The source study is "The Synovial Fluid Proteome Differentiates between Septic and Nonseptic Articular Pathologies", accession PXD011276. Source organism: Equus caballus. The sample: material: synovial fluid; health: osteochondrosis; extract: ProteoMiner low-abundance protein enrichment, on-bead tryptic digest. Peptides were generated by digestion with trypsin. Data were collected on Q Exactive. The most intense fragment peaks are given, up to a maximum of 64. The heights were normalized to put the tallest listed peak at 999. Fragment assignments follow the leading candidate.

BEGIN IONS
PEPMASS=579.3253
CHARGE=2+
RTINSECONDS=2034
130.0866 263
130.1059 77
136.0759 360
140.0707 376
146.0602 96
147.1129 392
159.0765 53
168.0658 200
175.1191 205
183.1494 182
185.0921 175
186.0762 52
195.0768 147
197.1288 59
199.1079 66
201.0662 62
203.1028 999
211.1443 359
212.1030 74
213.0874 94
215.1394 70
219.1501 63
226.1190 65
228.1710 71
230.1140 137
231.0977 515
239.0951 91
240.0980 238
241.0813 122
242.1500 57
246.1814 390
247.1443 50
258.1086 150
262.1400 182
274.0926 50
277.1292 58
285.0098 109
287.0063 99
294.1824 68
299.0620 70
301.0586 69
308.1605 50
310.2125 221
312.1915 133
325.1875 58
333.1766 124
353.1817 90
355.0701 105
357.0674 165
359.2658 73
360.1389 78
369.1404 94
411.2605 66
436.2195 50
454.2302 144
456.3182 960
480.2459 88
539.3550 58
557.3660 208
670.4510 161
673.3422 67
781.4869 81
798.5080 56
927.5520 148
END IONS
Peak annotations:
147.1129: y1 +K
246.1814: y2 +V
359.2658: y3 +L
456.3182: y4 +P
557.3660: y5 +T
670.4510: y6 +L
798.5080: y7 +Q
927.5520: y8 +E
231.0977: b2 +TQ(+0.98)
360.1389: b3 +E
130.0866: y1-NH3
228.1710: y2-H2O
539.3550: y5-H2O
781.4869: y7-NH3
213.0874: b2-H2O
203.1028: a2
183.1494: int. PL-CO
197.1288: int. LT-H2O
199.1079: int. TP
211.1443: int. PL
215.1394: int. LT
230.1140: int. EQ-CO
240.0980: int. EQ-H2O
242.1500: int. QL
258.1086: int. EQ
294.1824: int. LTP-H2O
310.2125: int. PLV
312.1915: int. LTP
411.2605: int. TPLV
Likeliest peptide: TQ(+0.98)EQLTPLVK
Assignment confidence: secure
Theoretical neutral mass: 1156.6340 Da
Intensity explained: 62%
Bond coverage: 8 of 9
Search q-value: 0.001
Protein match: Apolipoprotein A-II (APOA2, P83704)